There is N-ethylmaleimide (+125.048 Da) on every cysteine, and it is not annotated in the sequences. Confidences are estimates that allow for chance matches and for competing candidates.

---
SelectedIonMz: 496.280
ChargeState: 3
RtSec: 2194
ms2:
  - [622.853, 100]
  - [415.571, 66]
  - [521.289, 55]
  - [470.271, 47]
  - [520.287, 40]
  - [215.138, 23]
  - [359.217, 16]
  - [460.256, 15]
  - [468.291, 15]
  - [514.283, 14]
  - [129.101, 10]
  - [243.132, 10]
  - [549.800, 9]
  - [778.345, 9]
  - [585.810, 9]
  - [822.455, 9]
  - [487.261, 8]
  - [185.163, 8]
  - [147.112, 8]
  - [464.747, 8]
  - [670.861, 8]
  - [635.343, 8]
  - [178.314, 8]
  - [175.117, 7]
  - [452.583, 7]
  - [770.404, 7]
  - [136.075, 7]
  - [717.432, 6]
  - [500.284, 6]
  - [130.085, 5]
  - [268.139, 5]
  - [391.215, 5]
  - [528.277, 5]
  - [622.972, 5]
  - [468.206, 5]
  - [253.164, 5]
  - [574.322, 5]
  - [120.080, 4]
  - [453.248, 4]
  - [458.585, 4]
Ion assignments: 147.112 [y1+ +K] | 717.432 [y7+] | 359.217 [y7++] | 574.322 [y10++ +HRH] | 622.853 [y11++ +P] | 415.571 [y11+++] | 458.585 [y12+++ +E] | 243.132 [b2+ +LE] | 770.404 [b6+] | 585.810 [b10++] | 635.343 [b11++ +V] | 670.861 [b12++ +A] | 129.101 [y1-H2O+] | 130.085 [y1-NH3+] | 215.138 [a2+] | 391.215 [internal-PHR] | 500.284 [internal-PGVFV] | 528.277 [internal-PHRH] | 120.080 [immonium F]
Best match: LEPHRHPGVFVAK [very high]
Modifications: none
Molecular formula: C69H107N21O16
Monoisotopic mass: 1485.8205 Da
Share of listed intensity explained: 51%
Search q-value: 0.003
Termini: one end was not made by the enzyme

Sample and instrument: The study's record names Yarrowia lipolytica and Rhodotorula toruloides. Sample details: strain: IFO0880; material: cells; method: label-free data-dependent acquisition, Orbitrap Fusion Lumos. Digestion was done with trypsin. The peptide ions were fragmented by HCD.